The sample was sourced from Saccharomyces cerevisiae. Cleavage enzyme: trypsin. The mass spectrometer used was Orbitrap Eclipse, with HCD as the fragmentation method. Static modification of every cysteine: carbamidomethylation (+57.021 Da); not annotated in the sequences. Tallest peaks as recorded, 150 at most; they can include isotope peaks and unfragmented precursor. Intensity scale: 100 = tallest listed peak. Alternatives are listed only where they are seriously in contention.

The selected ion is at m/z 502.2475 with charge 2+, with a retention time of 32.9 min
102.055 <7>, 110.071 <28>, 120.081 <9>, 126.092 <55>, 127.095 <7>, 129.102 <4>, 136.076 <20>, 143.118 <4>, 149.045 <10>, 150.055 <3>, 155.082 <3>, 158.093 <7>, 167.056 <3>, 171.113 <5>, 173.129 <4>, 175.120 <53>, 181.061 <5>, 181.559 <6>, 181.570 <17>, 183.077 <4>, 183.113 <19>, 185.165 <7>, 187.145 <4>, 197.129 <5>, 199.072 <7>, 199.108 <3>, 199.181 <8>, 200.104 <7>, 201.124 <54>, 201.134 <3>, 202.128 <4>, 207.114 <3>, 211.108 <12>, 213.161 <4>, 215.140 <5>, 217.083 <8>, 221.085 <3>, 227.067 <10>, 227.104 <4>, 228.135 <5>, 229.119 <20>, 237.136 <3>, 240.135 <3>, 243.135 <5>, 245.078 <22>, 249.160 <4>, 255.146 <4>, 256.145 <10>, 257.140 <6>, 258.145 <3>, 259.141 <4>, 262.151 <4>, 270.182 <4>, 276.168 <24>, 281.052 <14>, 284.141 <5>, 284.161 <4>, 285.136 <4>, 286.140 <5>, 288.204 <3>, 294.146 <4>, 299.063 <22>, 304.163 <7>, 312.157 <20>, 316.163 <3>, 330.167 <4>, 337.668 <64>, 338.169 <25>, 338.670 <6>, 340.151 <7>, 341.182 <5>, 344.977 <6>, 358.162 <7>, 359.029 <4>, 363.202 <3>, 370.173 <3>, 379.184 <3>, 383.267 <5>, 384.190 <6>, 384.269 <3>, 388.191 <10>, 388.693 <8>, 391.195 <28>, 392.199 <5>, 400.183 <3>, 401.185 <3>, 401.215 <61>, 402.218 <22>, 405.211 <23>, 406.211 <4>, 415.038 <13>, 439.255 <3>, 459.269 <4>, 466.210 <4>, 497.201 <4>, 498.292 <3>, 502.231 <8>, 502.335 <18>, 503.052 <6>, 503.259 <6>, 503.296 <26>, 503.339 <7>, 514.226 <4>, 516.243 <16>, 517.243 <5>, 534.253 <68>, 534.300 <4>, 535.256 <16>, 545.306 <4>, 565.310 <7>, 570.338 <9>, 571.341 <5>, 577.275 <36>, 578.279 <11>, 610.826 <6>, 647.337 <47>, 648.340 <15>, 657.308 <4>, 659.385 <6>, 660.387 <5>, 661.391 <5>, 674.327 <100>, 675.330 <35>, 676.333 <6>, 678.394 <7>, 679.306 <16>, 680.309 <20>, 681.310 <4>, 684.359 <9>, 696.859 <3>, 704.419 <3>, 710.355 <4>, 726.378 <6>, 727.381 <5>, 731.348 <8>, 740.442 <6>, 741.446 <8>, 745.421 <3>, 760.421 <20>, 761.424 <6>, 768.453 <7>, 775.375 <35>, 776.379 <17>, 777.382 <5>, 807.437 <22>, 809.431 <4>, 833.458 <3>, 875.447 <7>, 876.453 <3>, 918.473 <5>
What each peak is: 175.120 -> y(1) +R; 304.163 -> y(2) +E; 391.195 -> y(3) +S; 577.275 -> y(4) +W; 674.327 -> y(5) +P; 337.668 -> y(5)++; 775.375 -> y(6) +T; 388.191 -> y(6)++; 229.119 -> b(2) +EV; 330.167 -> b(3) +T; 158.093 -> y(1)-NH3; 657.308 -> y(5)-NH3; 379.184 -> y(6)-H2O++; 211.108 -> b(2)-H2O; 312.157 -> b(3)-H2O; 102.055 -> a(1); 201.124 -> a(2); 202.128 -> a(2) iso1; 338.169 -> y(5)++ iso1; 338.670 -> y(5)++ iso2; 388.693 -> y(6)++ iso1; 392.199 -> y(3) iso1; 578.279 -> y(4) iso1; 675.330 -> y(5) iso1; 676.333 -> y(5) iso2; 776.379 -> y(6) iso1; 777.382 -> y(6) iso2
Proposed sequence: EVTPWSER [very strong]
Formula: C44H66N12O15
Precursor mass error: +3.4 ppm
Matched intensity: 34%
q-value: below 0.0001
Source protein: Uncharacterized protein YPL245W (YPL245W, Q12179)
Neutral mass: 1002.480 Da
Stretches of unproven order: E1-V2
Another precursor seems to contribute: EDLLEETR/2 at m/z 502.75, with 245.078 -> b(2); 276.168 -> y(2); 358.162 -> b(3); 405.211 -> y(3); 534.253 -> y(4); 647.337 -> y(5); 760.421 -> y(6); 875.447 -> y(7)